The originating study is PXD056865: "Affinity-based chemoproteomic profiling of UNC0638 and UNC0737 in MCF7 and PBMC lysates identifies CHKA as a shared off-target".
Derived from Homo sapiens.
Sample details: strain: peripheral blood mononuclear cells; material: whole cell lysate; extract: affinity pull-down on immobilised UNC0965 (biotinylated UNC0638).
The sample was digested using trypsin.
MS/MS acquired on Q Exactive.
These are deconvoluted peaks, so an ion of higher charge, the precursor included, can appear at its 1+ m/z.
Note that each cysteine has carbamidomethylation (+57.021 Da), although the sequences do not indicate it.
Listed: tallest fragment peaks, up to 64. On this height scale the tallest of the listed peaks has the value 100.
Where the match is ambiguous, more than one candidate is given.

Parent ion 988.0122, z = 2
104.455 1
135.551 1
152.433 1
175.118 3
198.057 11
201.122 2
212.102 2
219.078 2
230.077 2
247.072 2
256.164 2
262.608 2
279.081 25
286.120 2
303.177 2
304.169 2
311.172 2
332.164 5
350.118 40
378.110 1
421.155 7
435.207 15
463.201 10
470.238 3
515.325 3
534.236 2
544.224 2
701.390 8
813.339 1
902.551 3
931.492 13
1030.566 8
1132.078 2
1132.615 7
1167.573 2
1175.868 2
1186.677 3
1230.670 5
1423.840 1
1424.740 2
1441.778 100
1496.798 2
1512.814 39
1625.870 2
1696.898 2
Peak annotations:
* 175.118 = y_1
* 303.177 = y_3
* 515.325 = y_5
* 701.390 = y_7
* 931.492 = y_9
* 1030.566 = y_10
* 1230.670 = y_12
* 1441.778 = y_14
* 1512.814 = y_15
* 279.081 = b_2
* 350.118 = b_3
* 463.201 = b_4
* 534.236 = b_5
* 1424.740 = y_14-NH3
* 286.120 = b_3-CH4SO
* 470.238 = b_5-CH4SO
* 435.207 = a_4
* 201.122 = internal VT
* 212.102 = internal PN
* 256.164 = internal AIA
* 311.172 = internal PNV
* 332.164 = internal TVM
Assignment: M(+15.99)MAIAPNVTVMVGELVGAR (55%); else MM(+15.99)AIAPNVTVMVGELVGAR (40%)
Precursor neutral mass: 1974.010 Da